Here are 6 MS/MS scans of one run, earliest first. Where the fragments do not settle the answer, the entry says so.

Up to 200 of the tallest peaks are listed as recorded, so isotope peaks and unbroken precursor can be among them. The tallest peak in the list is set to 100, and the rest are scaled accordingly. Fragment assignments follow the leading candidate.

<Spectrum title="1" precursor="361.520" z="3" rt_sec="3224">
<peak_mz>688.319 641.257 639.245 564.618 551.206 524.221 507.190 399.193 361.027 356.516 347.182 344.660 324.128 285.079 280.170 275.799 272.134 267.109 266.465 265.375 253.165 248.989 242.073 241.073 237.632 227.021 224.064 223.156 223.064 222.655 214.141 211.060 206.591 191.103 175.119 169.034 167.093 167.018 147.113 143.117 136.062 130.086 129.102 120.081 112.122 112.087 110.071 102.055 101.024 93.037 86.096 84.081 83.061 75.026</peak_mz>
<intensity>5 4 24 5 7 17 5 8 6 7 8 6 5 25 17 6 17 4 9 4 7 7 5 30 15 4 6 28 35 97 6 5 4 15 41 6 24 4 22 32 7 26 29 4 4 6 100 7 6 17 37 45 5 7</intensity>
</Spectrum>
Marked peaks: 175.119 -> y1 +R, 222.655 -> y3^2+ +LR, 280.170 -> y4^2+ +D, 272.134 -> b2 +RD, 524.221 -> b4 +HD, 639.245 -> b5 +D, 214.141 -> y3-NH3^2+, 507.190 -> b4-NH3, 86.096 -> imm(L/I), 110.071 -> imm(H), 112.087 -> imm(R-NH3), 223.156 -> y3^2+ isotope
Possible peptides:
1) RDHDDLRR	low, 50%

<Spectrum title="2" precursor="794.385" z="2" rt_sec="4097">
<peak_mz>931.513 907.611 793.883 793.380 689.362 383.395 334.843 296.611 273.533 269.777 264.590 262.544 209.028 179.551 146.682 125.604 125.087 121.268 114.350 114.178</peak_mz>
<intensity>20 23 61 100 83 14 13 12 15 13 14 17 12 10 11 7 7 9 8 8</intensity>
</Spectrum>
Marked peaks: no assignments
Possible peptides: unknown

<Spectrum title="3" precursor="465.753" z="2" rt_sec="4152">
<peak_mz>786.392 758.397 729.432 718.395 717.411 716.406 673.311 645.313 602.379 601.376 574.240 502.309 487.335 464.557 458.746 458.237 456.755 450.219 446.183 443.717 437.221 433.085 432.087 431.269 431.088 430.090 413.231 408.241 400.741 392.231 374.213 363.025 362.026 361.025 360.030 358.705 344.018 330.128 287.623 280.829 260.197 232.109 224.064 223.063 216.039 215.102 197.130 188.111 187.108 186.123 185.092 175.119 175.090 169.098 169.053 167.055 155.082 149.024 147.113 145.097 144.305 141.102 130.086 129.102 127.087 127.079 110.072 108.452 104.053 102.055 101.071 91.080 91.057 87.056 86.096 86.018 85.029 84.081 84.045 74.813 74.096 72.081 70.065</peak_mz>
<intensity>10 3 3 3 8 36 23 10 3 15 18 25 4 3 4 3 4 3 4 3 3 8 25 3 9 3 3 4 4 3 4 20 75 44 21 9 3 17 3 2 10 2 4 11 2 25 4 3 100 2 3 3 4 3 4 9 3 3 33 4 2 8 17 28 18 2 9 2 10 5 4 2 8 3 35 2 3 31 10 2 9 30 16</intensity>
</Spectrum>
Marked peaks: 147.113 -> y1 +K, 431.269 -> y3 +QR, 502.309 -> y4 +A, 601.376 -> y5 +V, 716.406 -> y6 +D, 358.705 -> y6^2+, 408.241 -> y7^2+ +V, 215.102 -> b2 +DV, 330.128 -> b3 +D, 129.102 -> y1-H2O, 130.086 -> y1-NH3, 187.108 -> a2, 72.081 -> imm(V), 84.045 -> imm(Q-NH3), 84.081 -> imm(K-NH3), 101.071 -> imm(Q), 188.111 -> a2 isotope, 602.379 -> y5 isotope, 717.411 -> y6 isotope
Possible peptides:
1) DVDVAQRK	fairly high, 90%

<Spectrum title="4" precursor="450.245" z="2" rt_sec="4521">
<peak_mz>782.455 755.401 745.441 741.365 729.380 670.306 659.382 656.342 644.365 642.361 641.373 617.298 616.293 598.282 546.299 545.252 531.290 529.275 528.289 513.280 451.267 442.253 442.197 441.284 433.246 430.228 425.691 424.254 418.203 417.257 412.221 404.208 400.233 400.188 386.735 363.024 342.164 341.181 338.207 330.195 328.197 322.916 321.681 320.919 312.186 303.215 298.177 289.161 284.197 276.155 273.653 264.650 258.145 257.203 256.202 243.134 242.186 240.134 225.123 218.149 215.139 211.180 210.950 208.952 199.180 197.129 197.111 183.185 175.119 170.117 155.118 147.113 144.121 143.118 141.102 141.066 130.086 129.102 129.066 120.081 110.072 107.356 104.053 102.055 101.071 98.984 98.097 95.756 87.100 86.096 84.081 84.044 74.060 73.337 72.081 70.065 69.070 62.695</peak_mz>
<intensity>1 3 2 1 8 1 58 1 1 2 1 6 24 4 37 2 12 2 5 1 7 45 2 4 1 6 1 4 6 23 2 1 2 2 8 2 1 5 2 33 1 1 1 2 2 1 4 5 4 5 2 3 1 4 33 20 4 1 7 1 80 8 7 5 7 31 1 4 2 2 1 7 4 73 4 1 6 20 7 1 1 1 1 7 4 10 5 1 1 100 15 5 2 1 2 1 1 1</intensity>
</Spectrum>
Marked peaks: no assignments
Possible peptides: none found

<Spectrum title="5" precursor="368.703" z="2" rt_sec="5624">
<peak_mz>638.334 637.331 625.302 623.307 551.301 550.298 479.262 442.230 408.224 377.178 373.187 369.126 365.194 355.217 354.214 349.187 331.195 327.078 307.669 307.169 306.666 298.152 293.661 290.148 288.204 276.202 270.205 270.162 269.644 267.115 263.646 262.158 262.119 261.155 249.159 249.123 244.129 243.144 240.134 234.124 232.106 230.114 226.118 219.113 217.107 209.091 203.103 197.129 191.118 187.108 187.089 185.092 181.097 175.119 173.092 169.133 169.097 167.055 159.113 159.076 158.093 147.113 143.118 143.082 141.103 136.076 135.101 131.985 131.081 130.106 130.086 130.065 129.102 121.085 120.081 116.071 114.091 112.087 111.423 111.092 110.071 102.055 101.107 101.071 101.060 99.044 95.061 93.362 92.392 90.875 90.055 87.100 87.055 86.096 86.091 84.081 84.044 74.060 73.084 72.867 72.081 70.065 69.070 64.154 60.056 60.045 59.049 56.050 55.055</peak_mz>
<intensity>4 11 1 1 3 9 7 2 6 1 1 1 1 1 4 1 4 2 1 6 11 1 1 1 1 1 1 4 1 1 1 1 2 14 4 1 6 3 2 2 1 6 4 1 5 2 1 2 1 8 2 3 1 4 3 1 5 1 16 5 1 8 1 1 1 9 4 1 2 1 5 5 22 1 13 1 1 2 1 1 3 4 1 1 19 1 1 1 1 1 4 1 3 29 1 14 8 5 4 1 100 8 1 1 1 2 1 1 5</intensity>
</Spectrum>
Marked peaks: 147.113 -> y1 +K, 261.155 -> y2 +N, 408.224 -> y3 +F, 479.262 -> y4 +A, 240.134 -> y4^2+, 550.298 -> y5 +A, 637.331 -> y6 +S, 187.108 -> b2 +VS, 129.102 -> y1-H2O, 130.086 -> y1-NH3, 243.144 -> y2-H2O, 244.129 -> y2-NH3, 169.097 -> b2-H2O, 159.113 -> a2, 131.081 -> internal SA-CO, 143.082 -> internal AA, 159.076 -> internal SA, 191.118 -> internal AF-CO, 219.113 -> internal AF, 230.114 -> internal SAA, 234.124 -> internal FN-CO, 262.119 -> internal FN, 290.148 -> internal AAF, 377.178 -> internal SAAF, 60.045 -> imm(S), 72.081 -> imm(V), 84.081 -> imm(K-NH3), 87.055 -> imm(N), 101.107 -> imm(K), 120.081 -> imm(F), 73.084 -> imm(V) isotope, 121.085 -> imm(F) isotope, 130.106 -> y1-H2O isotope, 262.158 -> y2 isotope, 551.301 -> y5 isotope, 638.334 -> y6 isotope
Possible peptides:
1) VSAAFNK	fairly high, 95%

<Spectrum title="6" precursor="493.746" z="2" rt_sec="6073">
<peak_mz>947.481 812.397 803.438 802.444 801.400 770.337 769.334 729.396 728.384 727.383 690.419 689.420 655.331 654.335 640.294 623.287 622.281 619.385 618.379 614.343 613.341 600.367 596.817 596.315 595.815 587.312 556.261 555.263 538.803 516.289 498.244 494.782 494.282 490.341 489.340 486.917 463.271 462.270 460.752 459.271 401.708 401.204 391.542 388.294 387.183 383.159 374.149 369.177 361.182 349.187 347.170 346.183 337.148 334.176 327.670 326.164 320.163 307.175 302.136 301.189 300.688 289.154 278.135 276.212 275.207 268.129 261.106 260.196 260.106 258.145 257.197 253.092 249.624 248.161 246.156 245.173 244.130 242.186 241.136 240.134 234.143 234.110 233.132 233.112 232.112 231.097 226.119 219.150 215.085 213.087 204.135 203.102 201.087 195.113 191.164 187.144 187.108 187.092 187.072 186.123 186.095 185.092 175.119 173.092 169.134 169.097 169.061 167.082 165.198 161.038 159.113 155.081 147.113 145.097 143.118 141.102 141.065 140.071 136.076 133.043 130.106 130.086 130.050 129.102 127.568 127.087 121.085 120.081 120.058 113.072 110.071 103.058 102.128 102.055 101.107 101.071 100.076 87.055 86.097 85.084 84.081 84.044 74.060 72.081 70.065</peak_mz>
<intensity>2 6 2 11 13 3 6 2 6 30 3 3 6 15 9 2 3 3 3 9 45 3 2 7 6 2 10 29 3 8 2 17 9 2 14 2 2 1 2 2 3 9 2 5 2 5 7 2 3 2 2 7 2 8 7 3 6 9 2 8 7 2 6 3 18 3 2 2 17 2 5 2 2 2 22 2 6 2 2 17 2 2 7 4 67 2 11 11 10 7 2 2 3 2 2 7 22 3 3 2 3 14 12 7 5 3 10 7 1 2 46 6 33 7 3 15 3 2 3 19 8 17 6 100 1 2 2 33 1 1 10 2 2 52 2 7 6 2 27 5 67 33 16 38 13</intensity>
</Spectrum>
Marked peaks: 175.119 -> y1 +R, 346.183 -> y3 +NG, 459.271 -> y4 +I, 516.289 -> y5 +G, 613.341 -> y6 +P, 307.175 -> y6^2+, 727.383 -> y7 +N, 260.106 -> b2 +C[Carbamidomethyl]V, 374.149 -> b3 +N, 596.315 -> y6-NH3, 133.043 -> a1, 232.112 -> a2, 70.065 -> imm(P), 72.081 -> imm(V), 86.097 -> imm(L/I), 87.055 -> imm(N), 614.343 -> y6 isotope, 728.384 -> y7 isotope
Possible peptides:
1) C[Carbamidomethyl]VNPGINGR	medium, 65%
Looks chimeric with: SVFVGHDAR [z=2] - 187.108 -> b2, 246.156 -> y2, 334.176 -> b3, 361.182 -> y3, 498.244 -> y4, 555.263 -> y5, 654.335 -> y6, 801.400 -> y7

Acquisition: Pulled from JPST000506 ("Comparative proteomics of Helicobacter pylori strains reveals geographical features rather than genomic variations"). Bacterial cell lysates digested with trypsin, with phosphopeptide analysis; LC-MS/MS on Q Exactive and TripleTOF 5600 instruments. Experimental condition: organism: Helicobacter pylori. Proteins were subjected to digestion with trypsin.